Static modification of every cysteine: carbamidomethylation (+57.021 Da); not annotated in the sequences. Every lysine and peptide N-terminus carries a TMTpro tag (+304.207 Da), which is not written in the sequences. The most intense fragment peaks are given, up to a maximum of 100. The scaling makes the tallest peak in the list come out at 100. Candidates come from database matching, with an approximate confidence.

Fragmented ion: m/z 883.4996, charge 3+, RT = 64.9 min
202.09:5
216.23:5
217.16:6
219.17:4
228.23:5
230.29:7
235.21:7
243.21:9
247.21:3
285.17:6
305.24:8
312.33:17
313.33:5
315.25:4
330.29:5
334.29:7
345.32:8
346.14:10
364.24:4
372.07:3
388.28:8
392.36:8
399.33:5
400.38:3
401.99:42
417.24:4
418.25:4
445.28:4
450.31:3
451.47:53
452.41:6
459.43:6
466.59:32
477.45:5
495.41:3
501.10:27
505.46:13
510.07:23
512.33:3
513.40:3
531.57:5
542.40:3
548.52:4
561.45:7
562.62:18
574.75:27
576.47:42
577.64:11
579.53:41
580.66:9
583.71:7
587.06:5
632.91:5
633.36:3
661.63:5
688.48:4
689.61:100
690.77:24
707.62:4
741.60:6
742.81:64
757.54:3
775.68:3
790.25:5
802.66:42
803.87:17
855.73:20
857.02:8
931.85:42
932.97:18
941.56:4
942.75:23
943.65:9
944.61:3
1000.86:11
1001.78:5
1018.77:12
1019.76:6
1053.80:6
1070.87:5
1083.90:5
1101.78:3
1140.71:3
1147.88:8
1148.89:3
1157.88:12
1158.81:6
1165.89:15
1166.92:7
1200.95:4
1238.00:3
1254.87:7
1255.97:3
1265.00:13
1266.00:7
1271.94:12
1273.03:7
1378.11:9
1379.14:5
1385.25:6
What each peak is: 451.47: y1; 579.53: y2; 855.73: y4; 942.75: y5; 1070.87: y6; 1157.88: y7; 1271.94: y8; 742.81: y10(2+); 392.36: b1; 505.46: b2; 576.47: b3; 802.66: b5; 401.99: b5(2+); 931.85: b6; 466.59: b6(2+); 1018.77: b7; 510.07: b7(2+); 1165.89: b8; 1265.00: b9; 1378.11: b10; 790.25: b12(2+); 562.62: y2-NH3; 1053.80: y6-NH3; 1254.87: y8-NH3; 1000.86: b7-H2O; 1147.88: b8-H2O; 477.45: a2; 548.52: a3; 689.61: b4 or b10(2+); 452.41: y1 iso1; 577.64: b3 iso1; 580.66: y2 iso1; 932.97: b6 iso1; 943.65: y5 iso1; 1001.78: b7-H2O iso1; 1019.76: b7 iso1; 1148.89: b8-H2O iso1; 1158.81: y7 iso1; 1166.92: b8 iso1; 1255.97: y8-NH3 iso1; 1266.00: b9 iso1; 1273.03: y8 iso1; 1379.14: b10 iso1
Sequences that fit:
- SLAILESM[+15.9949]VLNSQSLYQK, probability 99%
Mods: oxidation on M8
Precursor error: +0.7 ppm
Share of listed intensity explained: 68%
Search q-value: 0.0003
From protein: Engulfment and cell motility protein 2 (Elmo2, Q8BHL5)
Residues whose order the peaks leave open: L15-Y16

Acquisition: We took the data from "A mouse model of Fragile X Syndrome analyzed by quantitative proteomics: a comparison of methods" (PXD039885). The sample is from Mus musculus. Sample conditions: material: cerebellum; tmt mix: wild type and Fmr1 knockout. Protease used: trypsin. Tandem mass spectra were obtained on Orbitrap Eclipse by means of HCD fragmentation. The fragment scans are low resolution (about ±0.5 m/z).